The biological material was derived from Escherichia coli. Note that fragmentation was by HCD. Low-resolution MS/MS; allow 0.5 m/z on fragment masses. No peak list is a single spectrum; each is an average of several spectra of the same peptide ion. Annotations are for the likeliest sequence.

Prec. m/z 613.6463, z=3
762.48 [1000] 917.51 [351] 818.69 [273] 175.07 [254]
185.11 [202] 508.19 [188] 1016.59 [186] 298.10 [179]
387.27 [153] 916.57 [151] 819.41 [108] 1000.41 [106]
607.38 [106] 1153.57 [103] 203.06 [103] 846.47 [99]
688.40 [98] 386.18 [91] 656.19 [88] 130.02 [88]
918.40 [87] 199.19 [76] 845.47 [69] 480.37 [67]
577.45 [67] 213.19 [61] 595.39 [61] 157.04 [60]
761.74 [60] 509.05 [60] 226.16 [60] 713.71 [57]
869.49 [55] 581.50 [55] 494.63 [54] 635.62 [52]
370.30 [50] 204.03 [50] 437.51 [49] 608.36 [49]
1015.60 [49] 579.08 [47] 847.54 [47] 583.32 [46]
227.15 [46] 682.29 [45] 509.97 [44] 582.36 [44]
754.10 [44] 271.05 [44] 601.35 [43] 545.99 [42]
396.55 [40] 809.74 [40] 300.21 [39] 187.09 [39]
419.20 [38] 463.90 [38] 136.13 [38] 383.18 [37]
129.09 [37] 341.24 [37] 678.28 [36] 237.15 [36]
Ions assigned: 175.07 -> y1 +R, 387.27 -> y3 +PN[Deamidated], 601.35 -> y5 +TI, 688.40 -> y6 +S, 846.47 -> y8 +SA, 917.51 -> y9 +A, 1016.59 -> y10 +V, 1153.57 -> y11 +H, 577.45 -> y11(2+), 656.19 -> y13(2+) +SA, 762.48 -> y15(2+) +PD, 819.41 -> y16(2+) +L, 869.49 -> y17(2+) +T, 203.06 -> b2 +TT, 370.30 -> y3-NH3, 583.32 -> y5-H2O, 185.11 -> b2-H2O, 847.54 -> y8 M+1, 918.40 -> y9 M+1
Sequence: TTLPDSAHVASASTIPN[Deamidated]R (prob. 0.99)
Modified residues: deamidation on N17
Chemical formula: C77H127N23O29
Matched intensity: 51%
From protein: Uncharacterized lipoprotein YbjP (ybjP, P75818)
Protein positions: 97-114
Species: Escherichia coli